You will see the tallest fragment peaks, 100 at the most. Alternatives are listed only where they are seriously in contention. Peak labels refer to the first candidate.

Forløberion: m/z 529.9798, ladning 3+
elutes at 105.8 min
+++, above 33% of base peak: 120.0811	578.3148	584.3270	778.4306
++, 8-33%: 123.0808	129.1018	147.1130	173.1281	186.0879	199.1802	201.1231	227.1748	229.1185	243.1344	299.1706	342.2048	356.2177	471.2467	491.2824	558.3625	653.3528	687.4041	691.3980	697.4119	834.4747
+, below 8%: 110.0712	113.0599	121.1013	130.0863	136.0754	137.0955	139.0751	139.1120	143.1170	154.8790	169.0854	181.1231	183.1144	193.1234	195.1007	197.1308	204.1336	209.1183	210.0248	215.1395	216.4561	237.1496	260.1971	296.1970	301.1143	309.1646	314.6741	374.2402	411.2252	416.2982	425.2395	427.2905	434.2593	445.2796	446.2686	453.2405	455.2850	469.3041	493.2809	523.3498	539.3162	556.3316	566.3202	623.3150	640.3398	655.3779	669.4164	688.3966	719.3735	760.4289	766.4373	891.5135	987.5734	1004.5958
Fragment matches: 147.1130 [y1]; 260.1971 [y2]; 434.2593 [y4]; 491.2824 [y5]; 578.3148 [y6]; 691.3980 [y7]; 778.4306 [y8]; 891.5135 [y9]; 1004.5958 [y10]; 229.1185 [b2]; 342.2048 [b3]; 455.2850 [b4]; 584.3270 [b5]; 697.4119 [b6]; 129.1018 [y1-H2O]; 130.0863 [y1-NH3]; 209.1183 [y4-NH3 2+]; 987.5734 [y10-NH3]; 566.3202 [b5-H2O]; 201.1231 [a2]; 427.2905 [a4]; 556.3316 [a5]; 669.4164 [a6]; 199.1802 [internal-LL-CO]; 215.1395 [internal-LE-CO]; 227.1748 [internal-LL]; 243.1344 [internal-LE]; 356.2177 [internal-LLE]; 469.3041 [internal-LLEL]; 471.2467 [internal-DLLE]
Best hit: IDLLELLSISGSSLK
Confidence: 0.99
Other contenders: none in contention
Mods: none | Elemental formula: C71H126N16O24 | Calculated mass: 1586.9131 Da | Mass error: +2.8 ppm | Intensity explained: 60% | Species: Homo sapiens | Observed mass: 1586.918 Da | Order not shown by the fragments: I1-D2

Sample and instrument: The sample is from Homo sapiens. Sample details: material: lung tissue; clinical group: lung adenocarcinoma tumor; method: nanoLC-MS/MS, Q Exactive Plus, data-dependent, label-free. Cleavage enzyme: trypsin. Which fragmentation method? HCD.